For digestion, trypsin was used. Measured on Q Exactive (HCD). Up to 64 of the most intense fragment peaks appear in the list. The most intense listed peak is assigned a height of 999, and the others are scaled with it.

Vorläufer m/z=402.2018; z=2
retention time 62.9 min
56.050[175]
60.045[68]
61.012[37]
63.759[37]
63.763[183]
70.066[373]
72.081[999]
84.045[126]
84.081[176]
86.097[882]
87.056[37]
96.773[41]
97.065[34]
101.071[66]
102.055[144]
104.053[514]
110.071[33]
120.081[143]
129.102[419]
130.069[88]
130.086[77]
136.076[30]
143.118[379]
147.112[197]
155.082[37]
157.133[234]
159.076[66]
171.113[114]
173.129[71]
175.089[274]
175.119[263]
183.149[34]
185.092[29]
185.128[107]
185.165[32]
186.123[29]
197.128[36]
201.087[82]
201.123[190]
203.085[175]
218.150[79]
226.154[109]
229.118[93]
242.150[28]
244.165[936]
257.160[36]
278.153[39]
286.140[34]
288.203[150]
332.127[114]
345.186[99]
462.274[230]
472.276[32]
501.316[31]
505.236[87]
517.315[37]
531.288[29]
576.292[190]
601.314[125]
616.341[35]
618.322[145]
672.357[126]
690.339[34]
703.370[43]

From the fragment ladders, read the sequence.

Given a precursor m/z of 402.2018 and a charge of 2+, the neutral mass equals 802.389 Da.

y series, read from the C-terminus, starting from water plus a proton (19.018):
y1 147.112: +128.094 = K
y2 244.165: +97.053 = P
y4 472.276: +228.111 = a gap that may be D + L/I, or E + V, or M + P (this step gives no order)
y5 601.314: +129.038 = E
y6 672.357: +71.043 = A
Remainder from the last y ion to MH+: 131.04 = M

From a start of one proton (1.007), the b ions read from the N-terminal end:
b2 203.085: +202.078 = a gap that may be A + M, or D + S, or T + T (this step gives no order)
b3 332.127: +129.042 = E

That gives MAE<gap 228.111>PK; these steps do not settle the rest.

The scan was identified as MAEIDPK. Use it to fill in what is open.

ID accounts for the 228.111 gap (calc. 228.111).
Total: 802.389 Da calculated, 802.389 Da from the precursor.

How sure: 95%
Annotation:
y1: 147.112
y2: 244.165
y4: 472.276
y5: 601.314
y6: 672.357
b2: 203.085
b3: 332.127
y1-18: 129.102
y1-17: 130.086
y2-18: 226.154
a2: 175.089
Imm-P: 70.066
Imm-E-18: 84.045
Imm-K-17: 84.081
Imm-L/I: 86.097
Imm-E: 102.055
Imm-M: 104.053